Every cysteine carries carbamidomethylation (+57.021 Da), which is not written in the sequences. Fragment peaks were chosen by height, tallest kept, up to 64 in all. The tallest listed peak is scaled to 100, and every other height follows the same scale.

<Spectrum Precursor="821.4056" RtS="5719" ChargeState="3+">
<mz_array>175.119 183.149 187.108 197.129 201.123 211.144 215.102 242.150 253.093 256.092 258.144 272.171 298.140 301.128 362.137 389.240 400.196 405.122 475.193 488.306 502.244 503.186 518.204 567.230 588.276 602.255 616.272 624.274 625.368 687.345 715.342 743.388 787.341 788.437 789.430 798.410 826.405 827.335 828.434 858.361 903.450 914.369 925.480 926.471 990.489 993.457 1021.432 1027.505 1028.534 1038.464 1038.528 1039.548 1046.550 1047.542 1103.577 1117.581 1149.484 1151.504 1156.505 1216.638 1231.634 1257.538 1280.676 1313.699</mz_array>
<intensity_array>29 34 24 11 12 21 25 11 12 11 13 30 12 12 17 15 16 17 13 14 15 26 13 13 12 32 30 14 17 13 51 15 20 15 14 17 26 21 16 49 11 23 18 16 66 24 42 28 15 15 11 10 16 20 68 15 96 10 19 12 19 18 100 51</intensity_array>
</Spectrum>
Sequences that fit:
1. YKQDHDAYQPLLSDYHVLEK, firm, 99%
Modified residues: none; Error: +1.5 ppm; Bond coverage: 12 of 19; Neutral mass: 2461.195 Da; Order not fixed by the main ion series: Y1-D6, L18-K20
Fragment assignments: y2-H2O at 258.144, y3 at 389.240, YHV internal at 400.196, y4 at 488.306, SDYH internal at 503.186, y5 at 625.368, b6 at 787.341, y6 at 788.437, b7 at 858.361, y7 at 903.450, y8 at 990.489, b8 at 1021.432, y9 at 1103.577, b9 at 1149.484, y10 at 1216.638, y11 at 1313.699

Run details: The sample analysed here came from Schistosoma mansoni. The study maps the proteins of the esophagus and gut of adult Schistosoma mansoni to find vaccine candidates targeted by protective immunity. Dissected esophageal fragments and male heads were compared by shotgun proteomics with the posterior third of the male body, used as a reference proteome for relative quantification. Conditions of this sample: material: male posterior third (back end); time: adult, 45 days after mouse infection; sex: male. The digest was prepared with trypsin.